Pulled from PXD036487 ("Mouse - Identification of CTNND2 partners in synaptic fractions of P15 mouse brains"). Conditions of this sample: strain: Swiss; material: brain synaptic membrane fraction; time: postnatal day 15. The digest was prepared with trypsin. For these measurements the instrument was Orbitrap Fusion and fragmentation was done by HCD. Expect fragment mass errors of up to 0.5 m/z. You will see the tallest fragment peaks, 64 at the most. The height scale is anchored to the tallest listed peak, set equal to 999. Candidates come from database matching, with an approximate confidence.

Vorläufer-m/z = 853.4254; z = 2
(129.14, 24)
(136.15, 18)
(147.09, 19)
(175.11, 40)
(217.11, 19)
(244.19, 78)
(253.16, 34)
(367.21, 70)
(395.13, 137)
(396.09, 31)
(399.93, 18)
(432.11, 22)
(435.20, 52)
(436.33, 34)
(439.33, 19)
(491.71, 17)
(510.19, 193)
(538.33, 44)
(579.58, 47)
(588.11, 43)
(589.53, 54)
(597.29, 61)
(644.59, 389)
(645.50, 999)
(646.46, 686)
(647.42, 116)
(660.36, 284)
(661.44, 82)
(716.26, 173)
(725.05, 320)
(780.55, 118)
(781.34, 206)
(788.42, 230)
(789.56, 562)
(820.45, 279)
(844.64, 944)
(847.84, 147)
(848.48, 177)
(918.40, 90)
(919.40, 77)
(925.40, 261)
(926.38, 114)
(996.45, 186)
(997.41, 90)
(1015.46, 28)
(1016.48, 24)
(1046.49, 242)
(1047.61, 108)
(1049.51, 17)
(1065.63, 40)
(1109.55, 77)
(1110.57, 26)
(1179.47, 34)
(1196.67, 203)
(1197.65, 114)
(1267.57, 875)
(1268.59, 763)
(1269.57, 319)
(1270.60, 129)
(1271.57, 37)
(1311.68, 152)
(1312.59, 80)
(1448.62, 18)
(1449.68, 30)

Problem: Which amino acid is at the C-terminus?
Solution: K = lysine.

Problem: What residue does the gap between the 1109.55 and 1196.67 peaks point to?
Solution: Subtraction gives 87.12, which matches the residue mass of serine (S) (87.03).

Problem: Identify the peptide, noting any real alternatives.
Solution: ASVHDSLAHGAPMREK
Reliability: 99%

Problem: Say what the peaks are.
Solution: 129.14: y(1)-18, 147.09: y(1), 367.21: a(4), 395.13: b(4), 396.09: b(4)+i, 432.11: y(3), 510.19: b(5), 597.29: b(6), 660.36: y(5), 661.44: y(5)+i, 725.05: y(13)^2, 780.55: b(15)^2, 781.34: b(8), 788.42: y(7), 844.64: precursor-18^2, 918.40: b(9), 925.40: y(8), 926.38: y(8)+i, 996.45: y(9), 997.41: y(9)+i, 1046.49: b(11), 1047.61: b(11)+i, 1109.55: y(10), 1110.57: y(10)+i, 1179.47: y(11)-17, 1196.67: y(11), 1197.65: y(11)+i, 1311.68: y(12), 1312.59: y(12)+i

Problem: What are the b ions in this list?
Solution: b4, b5, b6, b8, b9, b11 and b15.

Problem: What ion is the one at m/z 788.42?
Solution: It is y(7) at m/z 788.42: the last 7 residues (GAPMREK), charge 1+.

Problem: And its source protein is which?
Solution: Spermatogenesis-associated protein 2 (Spata2, Q8K004), residues 411 to 426; number of other genes with the same peptide: 1.